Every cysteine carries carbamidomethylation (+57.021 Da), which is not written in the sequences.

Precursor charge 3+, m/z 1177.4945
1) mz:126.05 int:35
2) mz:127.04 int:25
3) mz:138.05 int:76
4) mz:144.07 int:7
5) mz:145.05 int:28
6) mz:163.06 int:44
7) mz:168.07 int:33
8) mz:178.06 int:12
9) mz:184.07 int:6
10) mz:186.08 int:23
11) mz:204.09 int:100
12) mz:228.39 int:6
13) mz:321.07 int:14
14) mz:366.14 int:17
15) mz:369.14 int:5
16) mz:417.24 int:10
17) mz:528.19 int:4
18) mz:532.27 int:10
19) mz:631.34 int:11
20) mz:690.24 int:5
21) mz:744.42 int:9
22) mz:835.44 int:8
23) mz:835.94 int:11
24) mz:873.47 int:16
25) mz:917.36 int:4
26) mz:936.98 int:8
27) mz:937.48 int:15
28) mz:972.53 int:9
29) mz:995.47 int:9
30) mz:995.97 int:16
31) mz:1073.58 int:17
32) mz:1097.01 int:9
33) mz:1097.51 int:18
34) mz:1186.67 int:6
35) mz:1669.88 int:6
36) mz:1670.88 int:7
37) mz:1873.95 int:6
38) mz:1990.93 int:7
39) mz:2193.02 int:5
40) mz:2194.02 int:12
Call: CCPSGQN(+1540.53)LTVEIVDGNVK
Estimated probability: 90%
Modifications: an N-glycan of composition HexNAc2Hex7 on N7; Theoretical neutral mass: 3529.4581 Da; Error: +1.0 ppm; Intensity explained: 70%; Cleavages seen: 10 of 17; Measured neutral mass: 3529.462 Da
Marked peaks:
138.05 oxonium HexNAc fragment
144.07 oxonium HexNAc fragment
168.07 oxonium HexNAc-2H2O
186.08 oxonium HexNAc-H2O
204.09 oxonium HexNAc
321.07 b2
366.14 oxonium HexHexNAc
417.24 y4
528.19 oxonium Hex2HexNAc
532.27 y5
631.34 y6
690.24 b6
744.42 y7
835.44 y16^2
835.94 y16^2 iso1
873.47 y8
917.36 b8
972.53 y9
995.47 Y0^2
995.97 Y0^2 iso1
1073.58 y10
1097.01 Y1^2
1097.51 Y1^2 iso1
1186.67 y11
1669.88 y16
1670.88 y16 iso1
2193.02 Y1
2194.02 Y1 iso1

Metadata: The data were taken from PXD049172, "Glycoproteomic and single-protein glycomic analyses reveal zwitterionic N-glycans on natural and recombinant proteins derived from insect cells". Species in the dataset: Spodoptera frugiperda and Trichoplusia ni. Recorded for this sample: strain: Sf9; material: whole cell lysate; medium: IPL-41 medium without additives; time: 4 days; extract: tryptic glycopeptides, IP-HILIC enriched; fraction: IP-HILIC fraction 35. enzyme=trypsin. MS/MS acquired on Orbitrap Exploris 480.